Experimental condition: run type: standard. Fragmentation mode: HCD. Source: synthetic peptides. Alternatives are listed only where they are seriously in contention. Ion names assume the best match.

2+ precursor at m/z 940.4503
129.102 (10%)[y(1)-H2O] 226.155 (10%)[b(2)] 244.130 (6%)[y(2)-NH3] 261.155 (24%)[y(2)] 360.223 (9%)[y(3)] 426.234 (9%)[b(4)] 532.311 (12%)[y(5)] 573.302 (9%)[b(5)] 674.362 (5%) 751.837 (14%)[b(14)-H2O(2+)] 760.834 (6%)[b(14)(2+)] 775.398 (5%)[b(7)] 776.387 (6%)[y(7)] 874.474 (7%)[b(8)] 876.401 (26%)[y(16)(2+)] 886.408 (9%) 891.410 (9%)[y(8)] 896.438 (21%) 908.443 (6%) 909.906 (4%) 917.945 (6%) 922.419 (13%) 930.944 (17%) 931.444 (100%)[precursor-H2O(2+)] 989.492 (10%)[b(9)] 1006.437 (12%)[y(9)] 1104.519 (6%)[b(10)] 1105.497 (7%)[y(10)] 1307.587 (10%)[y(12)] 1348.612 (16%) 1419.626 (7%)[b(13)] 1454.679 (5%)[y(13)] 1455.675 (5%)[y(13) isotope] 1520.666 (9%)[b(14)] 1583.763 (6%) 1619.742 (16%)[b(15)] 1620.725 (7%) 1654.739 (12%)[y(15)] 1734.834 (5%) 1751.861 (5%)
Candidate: KPAEFTTVDDEDATVNK (confident)
Theoretical neutral mass: 1878.8847 Da
Mass error: +0.7 ppm
Share of listed intensity explained: 75%
Backbone bonds with an ion: 12 of 16
Observed mass: 1878.886 Da
Stretches of unproven order: A3-E4, E11-D12, N16-K17